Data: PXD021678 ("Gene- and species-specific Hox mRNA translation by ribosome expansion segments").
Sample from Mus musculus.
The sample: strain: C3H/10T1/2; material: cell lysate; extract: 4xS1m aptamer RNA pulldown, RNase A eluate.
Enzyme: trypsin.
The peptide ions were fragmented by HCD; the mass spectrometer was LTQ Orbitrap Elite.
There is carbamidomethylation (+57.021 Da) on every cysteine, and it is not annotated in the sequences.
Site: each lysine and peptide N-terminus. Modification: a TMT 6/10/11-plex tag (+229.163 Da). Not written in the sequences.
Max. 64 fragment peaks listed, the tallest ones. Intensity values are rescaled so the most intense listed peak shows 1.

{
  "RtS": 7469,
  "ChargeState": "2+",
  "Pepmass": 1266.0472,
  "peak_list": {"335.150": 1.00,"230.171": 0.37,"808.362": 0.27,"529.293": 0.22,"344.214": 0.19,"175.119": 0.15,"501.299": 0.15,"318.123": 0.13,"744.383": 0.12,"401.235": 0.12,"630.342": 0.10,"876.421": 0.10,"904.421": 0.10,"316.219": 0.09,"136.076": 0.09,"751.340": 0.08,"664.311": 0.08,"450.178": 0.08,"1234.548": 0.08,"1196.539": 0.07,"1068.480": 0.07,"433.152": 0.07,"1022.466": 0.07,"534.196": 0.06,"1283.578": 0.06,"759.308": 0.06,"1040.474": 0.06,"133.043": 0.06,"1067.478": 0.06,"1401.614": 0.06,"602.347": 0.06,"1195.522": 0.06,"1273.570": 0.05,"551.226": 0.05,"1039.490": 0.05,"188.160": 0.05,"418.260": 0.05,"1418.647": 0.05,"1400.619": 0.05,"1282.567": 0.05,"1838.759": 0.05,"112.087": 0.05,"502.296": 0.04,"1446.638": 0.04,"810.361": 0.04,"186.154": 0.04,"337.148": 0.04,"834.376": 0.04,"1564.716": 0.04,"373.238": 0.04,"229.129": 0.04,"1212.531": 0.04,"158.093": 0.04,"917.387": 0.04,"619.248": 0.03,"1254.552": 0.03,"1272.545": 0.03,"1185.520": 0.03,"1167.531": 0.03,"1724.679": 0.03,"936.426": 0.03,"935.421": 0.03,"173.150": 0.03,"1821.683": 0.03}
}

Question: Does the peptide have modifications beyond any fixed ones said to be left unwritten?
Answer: Yes, record oxidation on M13.

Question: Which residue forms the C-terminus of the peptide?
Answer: The residue is arginine (R).

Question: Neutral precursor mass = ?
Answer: First m/z − 1.00728, then × 2: 2530.080 Da.

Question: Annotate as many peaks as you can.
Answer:
112.09: imm(R-NH3)
133.04: imm(C(cam))
136.08: imm(Y)
158.09: y1-NH3
175.12: y1
230.17: tag ion
316.22: a1
318.12: y2-NH3
335.15: y2
344.21: b1
373.24: a2
401.24: b2
433.15: y3-NH3
450.18: y3
501.30: a3
529.29: b3
534.20: y4-NH3
551.23: y4
602.35: a4
630.34: b4
664.31: y5
744.38: b5
751.34: y6
834.38: y7-CH4SO
876.42: a6
904.42: b6
935.42: y8-CH4SO
936.43: y8-CH4SO isotope
1039.49: a7
1067.48: b7
1068.48: b7 isotope
1185.52: y10-CH4SO
1282.57: b9
1283.58: b9 isotope
1400.62: y12-CH4SO
1401.61: y12-CH4SO isotope

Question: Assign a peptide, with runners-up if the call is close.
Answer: NGQTNCYQSYSTM[Oxidation]SITDCR [0.99]

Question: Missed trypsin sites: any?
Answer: None were missed.

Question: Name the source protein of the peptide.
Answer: Ribonuclease pancreatic (RNASE1, P61823, Bos taurus), residues 93 to 111.